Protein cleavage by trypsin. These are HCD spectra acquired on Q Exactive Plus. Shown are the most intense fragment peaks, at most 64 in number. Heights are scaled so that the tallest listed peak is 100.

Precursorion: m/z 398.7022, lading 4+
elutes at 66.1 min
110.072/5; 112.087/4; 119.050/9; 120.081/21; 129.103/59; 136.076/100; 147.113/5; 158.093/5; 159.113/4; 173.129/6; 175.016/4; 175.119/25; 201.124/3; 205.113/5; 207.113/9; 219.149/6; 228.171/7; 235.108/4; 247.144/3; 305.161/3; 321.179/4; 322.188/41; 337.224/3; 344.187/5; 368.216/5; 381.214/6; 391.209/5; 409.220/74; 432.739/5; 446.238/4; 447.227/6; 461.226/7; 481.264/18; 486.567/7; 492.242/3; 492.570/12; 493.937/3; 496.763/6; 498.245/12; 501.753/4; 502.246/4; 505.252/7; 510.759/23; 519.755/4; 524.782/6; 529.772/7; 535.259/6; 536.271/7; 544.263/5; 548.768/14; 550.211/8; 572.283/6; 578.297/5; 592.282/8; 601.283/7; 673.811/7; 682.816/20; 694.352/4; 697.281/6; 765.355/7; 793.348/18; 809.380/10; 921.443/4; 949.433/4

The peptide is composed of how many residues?
The peptide is 12 residues long.

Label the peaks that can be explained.
y1 +R	175.12
y2 +F	322.19
y3 +S	409.22
y3++	205.11
y4 +Y	572.28
y8++	544.26
y9++ +N	601.28
y10++ +Y	682.82
y11+++ +K	498.25
b2 +VK	228.17
b7++	446.24
b8++ +E	510.76
y1-NH3	158.09
y2-NH3	305.16
y3-H2O	391.21
y8-H2O++	535.26
y10-H2O++	673.81
b8-H2O++	501.75
b8-NH3++	502.25
int(SF-CO)	207.11
int(SF)	235.11
Imm-R-NH3	112.09
Imm-F	120.08
Imm-Y	136.08

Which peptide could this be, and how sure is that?
VKYNTREEYSFR [firm, 99%]

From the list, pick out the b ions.
b2, b7 and b8.

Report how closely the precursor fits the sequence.
The error is +0.4 ppm, given a calculated m/z of 398.7020.

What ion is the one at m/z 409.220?
At m/z 409.220 the ion is y3, which denotes the last 3 residues (SFR), charge 1+.